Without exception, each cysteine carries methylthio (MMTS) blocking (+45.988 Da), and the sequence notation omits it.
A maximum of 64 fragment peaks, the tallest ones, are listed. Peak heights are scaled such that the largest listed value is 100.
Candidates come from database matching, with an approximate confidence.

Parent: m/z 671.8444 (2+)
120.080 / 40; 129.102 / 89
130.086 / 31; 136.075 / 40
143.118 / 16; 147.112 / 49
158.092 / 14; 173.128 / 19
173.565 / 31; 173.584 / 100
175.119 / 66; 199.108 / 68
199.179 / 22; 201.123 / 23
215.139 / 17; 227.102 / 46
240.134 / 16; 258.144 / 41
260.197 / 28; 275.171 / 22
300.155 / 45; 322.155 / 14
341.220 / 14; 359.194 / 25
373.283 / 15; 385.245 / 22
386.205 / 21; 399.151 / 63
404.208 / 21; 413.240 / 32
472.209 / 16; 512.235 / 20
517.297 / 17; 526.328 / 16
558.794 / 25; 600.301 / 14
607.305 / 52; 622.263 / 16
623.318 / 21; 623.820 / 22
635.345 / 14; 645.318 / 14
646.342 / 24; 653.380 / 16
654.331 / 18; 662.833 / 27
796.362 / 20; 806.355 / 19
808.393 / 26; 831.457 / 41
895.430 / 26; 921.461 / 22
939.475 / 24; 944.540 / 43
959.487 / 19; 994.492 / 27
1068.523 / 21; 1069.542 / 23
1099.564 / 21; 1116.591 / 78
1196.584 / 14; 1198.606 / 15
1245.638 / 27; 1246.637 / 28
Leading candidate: PEGDLGKEIEQK [secure, 99%]
Mods: none; Cleavages seen: 9 of 11; From protein: Eukaryotic translation initiation factor 5A-1 (Eif5a, P63242); Protein positions: 115-126; Species: Mus musculus; Termini: one end was not made by the enzyme; Residues the ladder does not order: G3-D4, G6-K7
Annotated peaks:
* 129.102 = y1-H2O
* 130.086 = y1-NH3
* 147.112 = y1
* 199.108 = a2
* 227.102 = b2
* 258.144 = y2-NH3
* 275.171 = y2
* 386.205 = y3-H2O
* 399.151 = b4
* 404.208 = y3
* 512.235 = b5
* 517.297 = y4
* 558.794 = y10²⁺
* 623.318 = y11²⁺
* 623.820 = y11²⁺+i
* 646.342 = y5
* 662.833 = precursor-H2O²⁺
* 808.393 = b8-H2O
* 831.457 = y7
* 921.461 = b9-H2O
* 939.475 = b9
* 944.540 = y8
* 1068.523 = b10
* 1099.564 = y10-NH3
* 1116.591 = y10
* 1196.584 = b11
* 1245.638 = y11
* 1246.637 = y11+i

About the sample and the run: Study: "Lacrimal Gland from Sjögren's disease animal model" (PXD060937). The biological source of the sample is Mus musculus. Conditions of this sample: material: lacrimal gland; strain: BALB/c; health: healthy control; time: 38 weeks of age; extract: urea lysate, S-Trap tryptic digest. Digestion enzyme: trypsin. Setup: Orbitrap Fusion ETD, HCD.